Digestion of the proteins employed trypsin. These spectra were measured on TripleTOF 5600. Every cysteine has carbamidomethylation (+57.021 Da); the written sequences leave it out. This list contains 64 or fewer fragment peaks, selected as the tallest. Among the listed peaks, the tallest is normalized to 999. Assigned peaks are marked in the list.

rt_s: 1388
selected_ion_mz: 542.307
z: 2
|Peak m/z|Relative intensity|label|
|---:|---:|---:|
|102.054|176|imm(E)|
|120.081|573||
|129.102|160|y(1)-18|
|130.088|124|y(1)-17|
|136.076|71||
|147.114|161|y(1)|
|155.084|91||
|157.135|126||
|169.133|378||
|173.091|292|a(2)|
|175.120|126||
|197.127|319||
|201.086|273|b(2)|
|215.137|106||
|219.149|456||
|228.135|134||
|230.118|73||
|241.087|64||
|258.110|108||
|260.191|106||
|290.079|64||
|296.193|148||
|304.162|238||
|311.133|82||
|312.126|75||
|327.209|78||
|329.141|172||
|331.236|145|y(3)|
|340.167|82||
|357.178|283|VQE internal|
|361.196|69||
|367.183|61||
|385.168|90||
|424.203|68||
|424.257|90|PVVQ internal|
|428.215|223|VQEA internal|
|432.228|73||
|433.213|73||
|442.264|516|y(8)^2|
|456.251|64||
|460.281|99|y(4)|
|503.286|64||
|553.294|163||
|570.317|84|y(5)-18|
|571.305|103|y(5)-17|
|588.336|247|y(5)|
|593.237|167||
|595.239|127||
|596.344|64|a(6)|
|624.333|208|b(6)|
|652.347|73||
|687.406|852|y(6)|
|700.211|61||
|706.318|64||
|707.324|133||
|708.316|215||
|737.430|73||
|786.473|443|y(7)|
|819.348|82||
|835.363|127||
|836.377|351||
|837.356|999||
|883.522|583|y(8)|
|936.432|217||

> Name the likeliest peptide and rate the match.
AEPVVQEALK
Est. probability: 99%